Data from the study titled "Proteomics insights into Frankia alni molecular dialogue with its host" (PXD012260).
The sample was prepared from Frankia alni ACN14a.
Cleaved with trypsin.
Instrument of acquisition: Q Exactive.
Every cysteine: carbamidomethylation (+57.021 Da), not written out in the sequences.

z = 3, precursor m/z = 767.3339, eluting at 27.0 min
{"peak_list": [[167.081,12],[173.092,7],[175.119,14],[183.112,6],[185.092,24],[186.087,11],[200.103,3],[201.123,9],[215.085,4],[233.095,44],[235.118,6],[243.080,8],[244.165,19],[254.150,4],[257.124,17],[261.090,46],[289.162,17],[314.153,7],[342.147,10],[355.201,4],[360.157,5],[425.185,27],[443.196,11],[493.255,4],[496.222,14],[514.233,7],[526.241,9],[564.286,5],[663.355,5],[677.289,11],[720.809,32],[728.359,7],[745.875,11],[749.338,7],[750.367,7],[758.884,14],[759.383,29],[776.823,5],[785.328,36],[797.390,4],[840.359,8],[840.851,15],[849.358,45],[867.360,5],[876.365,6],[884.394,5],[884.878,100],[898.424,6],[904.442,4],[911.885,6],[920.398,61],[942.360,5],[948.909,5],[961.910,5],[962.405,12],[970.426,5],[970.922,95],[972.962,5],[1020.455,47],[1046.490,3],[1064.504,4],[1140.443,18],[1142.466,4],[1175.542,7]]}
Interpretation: EMVTAAQESGRPTGCCFENR (prob. 99%)
Modified residues: only the fixed ones; Formula: C91H146N30O34S3; Bonds covered: 11 of 19; Protein's organism: Frankia alni; Observed mass: 2298.980 Da; Residues whose order the peaks leave open: E1-M2, G10-T13, G14-E18
Ions assigned: 884.878 = y15^2+, 970.922 = y17^2+, 920.398 = y16^2+, 1020.455 = y18^2+, 261.090 = b2, 849.358 = y14^2+, 233.095 = a2, 785.328 = y13^2+, 720.809 = y12^2+, 289.162 = y2, 840.851 = y14-17^2+, 175.119 = y1, 962.405 = y17-17^2+, 443.196 = b4-18, 677.289 = y11^2+, 342.147 = b3-18, 201.123 = internal-VT, 243.080 = b2-18, 840.359 = y14-18^2+, 173.092 = internal-TA, 514.233 = b5-18, 876.365 = y15-17^2+, 183.112 = internal-VT-18, 911.885 = y16-17^2+, 360.157 = b3, 776.823 = y13-17^2+, 961.910 = y17-18^2+, 942.360 = y7, 200.103 = internal-AQ
Another precursor seems to contribute: GQAVHAVQDASHTLDPHYQPK (3+, m/z 767.04): 186.087 = b2, 244.165 = y2, 257.124 = b3, 493.255 = b5, 564.286 = b6, 663.355 = b7